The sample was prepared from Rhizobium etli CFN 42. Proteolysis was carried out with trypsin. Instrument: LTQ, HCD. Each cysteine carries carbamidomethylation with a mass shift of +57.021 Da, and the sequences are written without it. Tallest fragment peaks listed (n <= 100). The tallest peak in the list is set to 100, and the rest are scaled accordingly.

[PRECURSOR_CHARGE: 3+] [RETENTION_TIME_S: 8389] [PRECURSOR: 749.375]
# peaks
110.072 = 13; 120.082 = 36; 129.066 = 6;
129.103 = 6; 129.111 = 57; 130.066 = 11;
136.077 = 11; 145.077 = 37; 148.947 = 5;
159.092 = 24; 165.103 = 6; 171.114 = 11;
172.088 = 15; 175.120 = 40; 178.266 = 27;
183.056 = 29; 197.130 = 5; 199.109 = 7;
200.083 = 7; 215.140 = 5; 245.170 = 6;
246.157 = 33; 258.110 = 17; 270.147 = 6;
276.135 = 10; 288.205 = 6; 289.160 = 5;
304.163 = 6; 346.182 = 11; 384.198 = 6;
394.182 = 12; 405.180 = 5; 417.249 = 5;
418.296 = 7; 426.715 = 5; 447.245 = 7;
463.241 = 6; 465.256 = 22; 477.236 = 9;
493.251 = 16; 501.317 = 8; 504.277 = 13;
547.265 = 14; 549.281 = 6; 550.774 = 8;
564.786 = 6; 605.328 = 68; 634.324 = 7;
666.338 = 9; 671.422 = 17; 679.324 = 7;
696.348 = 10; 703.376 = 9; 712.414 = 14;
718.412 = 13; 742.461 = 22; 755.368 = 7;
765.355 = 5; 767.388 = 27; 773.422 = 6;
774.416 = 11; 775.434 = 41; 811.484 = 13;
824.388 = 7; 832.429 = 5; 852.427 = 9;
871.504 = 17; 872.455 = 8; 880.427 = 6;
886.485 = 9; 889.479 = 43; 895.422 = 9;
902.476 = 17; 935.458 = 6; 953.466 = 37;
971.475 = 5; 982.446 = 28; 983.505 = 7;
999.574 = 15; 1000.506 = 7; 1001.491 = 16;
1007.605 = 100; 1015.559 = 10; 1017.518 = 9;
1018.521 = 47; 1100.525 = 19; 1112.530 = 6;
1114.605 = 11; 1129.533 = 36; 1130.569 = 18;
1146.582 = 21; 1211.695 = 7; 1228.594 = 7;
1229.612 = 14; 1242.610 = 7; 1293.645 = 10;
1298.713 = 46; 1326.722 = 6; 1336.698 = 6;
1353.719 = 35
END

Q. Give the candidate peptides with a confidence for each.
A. TPAAAHFAWFQENGITSIER (confidence 99%)

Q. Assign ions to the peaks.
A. 605.328 y_5; 1018.521 y_9; 889.479 y_8; 775.434 y_7; 175.120 y_1; 953.466 b_9; 120.082 F immonium; 767.388 b_8; 159.092 W immonium; 1146.582 y_10; 1001.491 y_9-17; 718.412 y_6; 504.277 y_4; 110.072 H immonium; 171.114 a_2; 1293.645 y_11; 696.348 b_7; 477.236 b_9^2; 872.455 y_8-17; 550.774 b_10^2; 679.324 b_12^2; 1000.506 y_9-18; 1228.594 b_11; 199.109 b_2; 270.147 b_3; 564.786 y_10-18^2; 304.163 y_2; 384.198 b_8^2; 935.458 b_9-18; 549.281 b_6; 417.249 y_3; 405.180 int. FQE
Another precursor seems to contribute: GAELFSAYEDELR (2+), giving 129.066 b_2; 258.110 b_3; 288.205 y_2; 824.388 y_6; 895.422 y_7; 1242.610 y_10